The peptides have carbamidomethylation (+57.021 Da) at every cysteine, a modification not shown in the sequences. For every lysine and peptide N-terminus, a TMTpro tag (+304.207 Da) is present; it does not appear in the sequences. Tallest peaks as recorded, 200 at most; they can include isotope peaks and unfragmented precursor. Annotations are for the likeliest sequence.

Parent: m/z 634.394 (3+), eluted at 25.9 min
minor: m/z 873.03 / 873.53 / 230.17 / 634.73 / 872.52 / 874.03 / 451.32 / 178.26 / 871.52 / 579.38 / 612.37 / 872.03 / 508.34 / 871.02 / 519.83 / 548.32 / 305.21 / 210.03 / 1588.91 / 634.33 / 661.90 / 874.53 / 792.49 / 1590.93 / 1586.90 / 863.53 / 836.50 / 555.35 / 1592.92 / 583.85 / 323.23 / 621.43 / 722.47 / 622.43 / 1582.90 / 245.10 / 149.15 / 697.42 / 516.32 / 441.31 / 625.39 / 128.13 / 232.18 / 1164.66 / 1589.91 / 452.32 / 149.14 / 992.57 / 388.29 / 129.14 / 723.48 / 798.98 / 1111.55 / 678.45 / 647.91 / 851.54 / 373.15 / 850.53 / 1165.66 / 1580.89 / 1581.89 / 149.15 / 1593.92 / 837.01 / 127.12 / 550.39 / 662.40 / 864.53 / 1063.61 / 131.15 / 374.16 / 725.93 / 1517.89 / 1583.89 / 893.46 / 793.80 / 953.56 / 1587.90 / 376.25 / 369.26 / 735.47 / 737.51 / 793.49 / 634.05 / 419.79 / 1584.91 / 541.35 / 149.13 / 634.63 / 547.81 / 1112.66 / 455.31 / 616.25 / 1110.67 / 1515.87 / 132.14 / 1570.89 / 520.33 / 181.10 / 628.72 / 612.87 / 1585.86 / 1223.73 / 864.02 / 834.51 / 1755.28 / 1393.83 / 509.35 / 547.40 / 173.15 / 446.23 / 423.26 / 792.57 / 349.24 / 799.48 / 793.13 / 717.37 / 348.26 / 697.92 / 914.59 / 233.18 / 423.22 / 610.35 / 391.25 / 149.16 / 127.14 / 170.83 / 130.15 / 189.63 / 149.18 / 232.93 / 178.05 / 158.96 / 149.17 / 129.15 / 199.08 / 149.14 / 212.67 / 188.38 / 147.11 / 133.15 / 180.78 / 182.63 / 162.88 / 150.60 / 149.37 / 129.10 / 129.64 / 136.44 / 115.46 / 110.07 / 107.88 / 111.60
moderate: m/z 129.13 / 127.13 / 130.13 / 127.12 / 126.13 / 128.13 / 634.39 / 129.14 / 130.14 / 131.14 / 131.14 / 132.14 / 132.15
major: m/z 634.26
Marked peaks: 126.13: tag reporter, 127.12: tag reporter, 127.12: tag reporter, 127.13: tag reporter, 127.14: tag reporter, 128.13: tag reporter, 128.13: tag reporter, 129.13: tag reporter, 129.14: tag reporter, 129.14: tag reporter, 130.13: tag reporter, 130.14: tag reporter, 130.15: tag reporter, 131.14: tag reporter, 131.14: tag reporter, 131.15: tag reporter, 132.14: tag reporter, 132.14: tag reporter, 132.15: tag reporter, 133.15: tag reporter, 305.21: whole tag, 369.26: b1 2+, 419.79: b2 2+, 451.32: y1, 452.32: y1 iso1, 455.31: b3 2+, 508.34: y2, 509.35: y2 iso1, 519.83: b4 2+, 520.33: b4 2+ iso1, 555.35: b5 2+, 579.38: y3, 583.85: b6 2+, 612.37: b7 2+, 612.87: b7 2+ iso1, 628.72: precursor-NH3 3+, 634.39: precursor 3+, 634.73: precursor 3+ iso1, 661.90: b8 2+, 662.40: b8 2+ iso1, 678.45: y4, 697.42: b9 2+, 697.92: b9 2+ iso1, 725.93: b10 2+, 735.47: y5, 737.51: b1, 792.49: y6, 863.53: y7, 864.53: y7 iso1, 992.57: y8, 1063.61: y9, 1164.66: y10, 1165.66: y10 iso1, 1223.73: b7, 1393.83: b9
Candidate: KTAEAGGVAGK, 99%
PTMs: only the fixed ones | Chemical formula: C65[13C]21H148N16[15N]6O24 | Calculated mass: 1900.1563 Da | Backbone bonds with an ion: 10 of 10 | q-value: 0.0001 | Protein: Poly [ADP-ribose] polymerase 1 (Parp1, P11103) | Taxon: Mus musculus | Neutral mass: 1900.160 Da

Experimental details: The sample comes from Mus musculus. Recorded for this sample: material: heart. Digestion of the proteins employed trypsin. Data were collected with HCD fragmentation on Orbitrap Fusion Lumos.